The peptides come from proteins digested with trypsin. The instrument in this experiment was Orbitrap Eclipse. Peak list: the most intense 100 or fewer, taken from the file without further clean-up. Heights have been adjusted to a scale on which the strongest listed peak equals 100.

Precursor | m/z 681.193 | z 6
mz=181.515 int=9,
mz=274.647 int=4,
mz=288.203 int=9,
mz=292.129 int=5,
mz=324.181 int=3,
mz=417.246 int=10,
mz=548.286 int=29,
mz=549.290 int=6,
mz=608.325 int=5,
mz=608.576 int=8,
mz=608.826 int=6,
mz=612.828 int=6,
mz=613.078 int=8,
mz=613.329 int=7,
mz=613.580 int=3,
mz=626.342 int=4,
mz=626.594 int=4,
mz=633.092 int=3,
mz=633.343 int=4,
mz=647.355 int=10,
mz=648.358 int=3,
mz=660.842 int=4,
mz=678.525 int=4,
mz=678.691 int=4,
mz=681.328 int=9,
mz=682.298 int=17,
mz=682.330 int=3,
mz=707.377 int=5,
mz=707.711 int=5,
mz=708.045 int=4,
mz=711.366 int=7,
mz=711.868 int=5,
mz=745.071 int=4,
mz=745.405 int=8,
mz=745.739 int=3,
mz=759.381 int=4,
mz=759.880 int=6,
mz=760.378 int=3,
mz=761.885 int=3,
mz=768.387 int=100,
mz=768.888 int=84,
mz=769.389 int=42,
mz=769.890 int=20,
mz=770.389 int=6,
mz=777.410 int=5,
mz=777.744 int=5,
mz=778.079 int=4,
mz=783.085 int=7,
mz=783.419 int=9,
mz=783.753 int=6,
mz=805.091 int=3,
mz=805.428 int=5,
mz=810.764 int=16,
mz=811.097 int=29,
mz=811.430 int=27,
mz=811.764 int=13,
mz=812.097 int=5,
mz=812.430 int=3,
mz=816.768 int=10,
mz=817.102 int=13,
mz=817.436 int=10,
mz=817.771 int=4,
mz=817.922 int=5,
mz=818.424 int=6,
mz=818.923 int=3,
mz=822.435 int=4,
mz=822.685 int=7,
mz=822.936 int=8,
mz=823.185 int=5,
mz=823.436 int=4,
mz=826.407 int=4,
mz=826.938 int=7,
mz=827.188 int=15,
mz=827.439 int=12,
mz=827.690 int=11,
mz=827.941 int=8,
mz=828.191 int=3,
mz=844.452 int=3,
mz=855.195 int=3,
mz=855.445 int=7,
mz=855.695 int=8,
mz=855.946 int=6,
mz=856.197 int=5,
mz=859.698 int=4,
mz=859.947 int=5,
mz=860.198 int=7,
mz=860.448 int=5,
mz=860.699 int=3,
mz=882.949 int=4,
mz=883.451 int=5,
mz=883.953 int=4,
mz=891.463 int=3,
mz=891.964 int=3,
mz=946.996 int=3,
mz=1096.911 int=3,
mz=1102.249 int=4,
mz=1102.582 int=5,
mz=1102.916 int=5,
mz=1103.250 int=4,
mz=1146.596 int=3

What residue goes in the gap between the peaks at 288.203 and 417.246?
Spacing 129.043 -> glutamate (E), residue mass 129.043.

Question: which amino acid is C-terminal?
Arginine, R.

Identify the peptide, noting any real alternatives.
YQTALHRPPDTLEELKQVLNTVNTIRGESMVMELR - 99%

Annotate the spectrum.
274.647 (y4 2+), 288.203 (y2), 292.129 (b2), 324.181 (y5 2+), 417.246 (y3), 548.286 (y4), 549.290 (y4 13C), 647.355 (y5), 648.358 (y5 13C), 660.842 (y11 2+), 707.377 (b18 3+), 707.711 (b18 3+ 13C), 708.045 (b18 3+ 13C2), 711.366 (y12 2+), 711.868 (y12 2+ 13C), 745.071 (b19 3+), 745.405 (b19 3+ 13C), 745.739 (b19 3+ 13C2), 759.381 (y13-H2O 2+), 759.880 (y13-NH3 2+), 760.378 (y13-NH3 2+ 13C), 761.885 (b13 2+), 768.387 (y13 2+), 768.888 (y13 2+ 13C), 769.389 (y13 2+ 13C2), 769.890 (y13 2+ 13C3), 783.085 (b20 3+), 783.419 (b20 3+ 13C), 783.753 (b20 3+ 13C2), 816.768 (b21 3+), 817.102 (b21 3+ 13C), 817.436 (b21 3+ 13C2), 817.771 (b21 3+ 13C3), 817.922 (y14 2+), 818.424 (y14 2+ 13C), 818.923 (y14 2+ 13C2), 826.407 (b14 2+), 882.949 (b15 2+), 883.451 (b15 2+ 13C), 883.953 (b15 2+ 13C2), 946.996 (b16 2+), 1102.249 (b29 3+), 1102.582 (b29 3+ 13C), 1102.916 (b29 3+ 13C2), 1103.250 (b29 3+ 13C3)

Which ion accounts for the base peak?
The ion y13 2+ accounts for m/z 768.387: the last 13 residues (NTIRGESMVMELR), charge 2+.